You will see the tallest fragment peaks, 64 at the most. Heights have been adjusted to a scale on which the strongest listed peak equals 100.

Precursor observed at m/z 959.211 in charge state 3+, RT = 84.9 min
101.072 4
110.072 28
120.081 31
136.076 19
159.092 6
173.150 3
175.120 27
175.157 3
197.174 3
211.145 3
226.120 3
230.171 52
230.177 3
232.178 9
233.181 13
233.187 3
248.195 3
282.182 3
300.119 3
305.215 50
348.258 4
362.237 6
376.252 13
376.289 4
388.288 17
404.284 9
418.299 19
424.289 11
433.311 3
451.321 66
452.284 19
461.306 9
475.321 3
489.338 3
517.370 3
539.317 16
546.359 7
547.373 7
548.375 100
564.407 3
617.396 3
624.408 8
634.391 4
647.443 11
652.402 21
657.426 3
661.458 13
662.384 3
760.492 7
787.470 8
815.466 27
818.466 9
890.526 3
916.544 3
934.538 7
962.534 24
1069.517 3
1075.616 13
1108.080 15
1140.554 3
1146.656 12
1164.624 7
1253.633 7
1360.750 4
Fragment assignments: 120.081 -> imm F | 136.076 -> imm Y | 211.145 -> int. IP | 305.215 -> whole tag | 424.289 -> a1 | 433.311 -> y1-H2O | 451.321 -> y1 | 452.284 -> b1 | 539.317 -> b2 | 548.375 -> y2 | 624.408 -> a3 | 634.391 -> b3-H2O | 652.402 -> b3 | 661.458 -> y3 | 662.384 -> int. DK[TMTpro]N | 787.470 -> a4 | 815.466 -> b4 | 890.526 -> y5 | 934.538 -> a5 | 962.534 -> b5 | 1075.616 -> b6 | 1108.080 -> b13++ | 1146.656 -> b7 | 1164.624 -> b14++
Matches:
#1 [TMTpro]-FSLYFLAYEDK[TMTpro]NDIPK[TMTpro], 99%
PTMs: a TMTpro tag on the N-terminus, a TMTpro tag on K11 and a TMTpro tag on K16; Chemical formula: C118[13C]21H210N22[15N]6O36; Monoisotopic mass: 2874.5989 Da; Intensity explained: 60%; Bond coverage: 11 of 15; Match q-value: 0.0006; Protein: Lactoylglutathione lyase (Glo1, Q9CPU0); Protein positions: 68-83; Species: Mus musculus; Measured neutral mass: 2874.611 Da

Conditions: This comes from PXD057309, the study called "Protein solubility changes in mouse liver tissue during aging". The sample material stems from Mus musculus. Conditions of this sample: run type: fraction series; material: liver; fraction: 22. Digestion was done with trypsin. Tandem mass spectra were obtained on Orbitrap Exploris 480 by means of HCD fragmentation.